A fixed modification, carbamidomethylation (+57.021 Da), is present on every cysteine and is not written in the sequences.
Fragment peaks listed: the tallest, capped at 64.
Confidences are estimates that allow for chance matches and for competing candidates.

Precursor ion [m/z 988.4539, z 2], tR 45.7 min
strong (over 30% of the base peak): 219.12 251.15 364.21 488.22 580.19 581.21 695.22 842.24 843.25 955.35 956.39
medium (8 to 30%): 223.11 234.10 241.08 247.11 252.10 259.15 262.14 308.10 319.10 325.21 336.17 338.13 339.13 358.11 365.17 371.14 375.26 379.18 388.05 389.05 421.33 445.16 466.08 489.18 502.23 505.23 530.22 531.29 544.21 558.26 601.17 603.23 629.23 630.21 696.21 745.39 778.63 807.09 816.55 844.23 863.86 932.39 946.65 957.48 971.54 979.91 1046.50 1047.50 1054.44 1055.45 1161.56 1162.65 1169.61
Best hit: VFNGSMDGNVLFDNQYR (99%)
PTMs: none
Precursor mass error: +1.9 ppm
Share of listed intensity explained: 31%
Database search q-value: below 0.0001
Species: Bacillus subtilis
What each peak is: y2 (338.13) | y3 (466.08) | y4 (580.19) | y5 (695.22) | y6 (842.24) | y7 (955.35) | y8 (1054.44) | b2 (247.11) | b5 (505.23) | b5-NH3 (488.22) | a2 (219.12) | b5-NH3 isotope (489.18) | y5 isotope (696.21)

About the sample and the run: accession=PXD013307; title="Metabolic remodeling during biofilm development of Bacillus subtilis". Organism of origin: Bacillus subtilis subsp. subtilis NCIB 3610 = ATCC 6051 = DSM 10. Conditions of this sample: strain: NCIB 3610; material: pellicle biofilm cells; time: 28 h. Protease: trypsin. How were the ions fragmented? By HCD. Expect fragment mass errors of up to 0.5 m/z.